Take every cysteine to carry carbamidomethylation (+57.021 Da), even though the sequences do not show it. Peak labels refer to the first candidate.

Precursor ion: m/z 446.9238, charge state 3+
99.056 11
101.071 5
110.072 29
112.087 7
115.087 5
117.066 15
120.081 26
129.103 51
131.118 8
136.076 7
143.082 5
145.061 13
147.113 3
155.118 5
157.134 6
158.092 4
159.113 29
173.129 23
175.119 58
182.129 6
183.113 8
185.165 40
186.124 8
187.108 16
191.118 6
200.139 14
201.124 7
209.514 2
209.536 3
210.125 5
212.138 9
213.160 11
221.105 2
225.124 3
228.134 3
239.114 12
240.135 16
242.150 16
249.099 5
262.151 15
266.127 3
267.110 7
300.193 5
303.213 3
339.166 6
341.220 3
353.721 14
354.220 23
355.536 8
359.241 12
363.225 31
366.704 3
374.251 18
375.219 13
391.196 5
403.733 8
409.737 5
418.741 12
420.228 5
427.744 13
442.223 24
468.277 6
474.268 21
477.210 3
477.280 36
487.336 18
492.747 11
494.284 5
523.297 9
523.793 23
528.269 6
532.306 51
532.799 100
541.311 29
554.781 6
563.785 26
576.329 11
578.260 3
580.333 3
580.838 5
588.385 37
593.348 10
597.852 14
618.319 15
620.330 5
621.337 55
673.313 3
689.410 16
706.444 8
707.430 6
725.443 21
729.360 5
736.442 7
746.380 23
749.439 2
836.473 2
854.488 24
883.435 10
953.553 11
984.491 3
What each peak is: y1 +R = 175.119, y2 +K = 303.213, y3 +A = 374.251, y4 +I = 487.336, y5 +T = 588.385, y6 +H = 725.443, y6(2+) = 363.225, y7 +E = 854.488, y7(2+) = 427.744, y8 +V = 953.553, y8(2+) = 477.280, y9(2+) +Q = 541.311, y10(2+) +L = 597.852, b2 +GS = 145.061, y1-17 = 158.092, y6-18 = 707.430, y6-18(2+) = 354.220, y7-18 = 836.473, y7-18(2+) = 418.741, y8-18(2+) = 468.277, y9-18(2+) = 532.306, y9-17(2+) = 532.799, b3-18 = 240.135, a2 = 117.066, int(SL-28) = 173.129, int(SL-18) = 183.113, int(AK) = 200.139, int(SL) = 201.124, int(HT-18) = 221.105, int(QV) = 228.134, int(HT) = 239.114, int(LQ) = 242.150, int(EH-18) = 249.099, int(EH) = 267.110, int(LQV) = 341.220, imm Q = 101.071, imm H = 110.072, imm R-17 = 112.087
Candidate: GSLQVEHTIAKR
Est. probability: 99%
Competing matches: -
PTMs: none
Formula: C57H99N19O18
Precursor mass error: +6.0 ppm
Share of listed intensity explained: 51%
Stretches of unproven order: G1-S2

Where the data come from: Species of origin: Burkholderia sp. H5.7(2011). Sample conditions: strain: SRS-46; genome: SAMN08567954; material: cells; treatment: untreated (no uranium); dose: 0 µM uranium; time: 1 day; medium: 4 M medium with 0.04% yeast extract. Peptides were produced with trypsin as the protease. Instrument of acquisition: Q Exactive.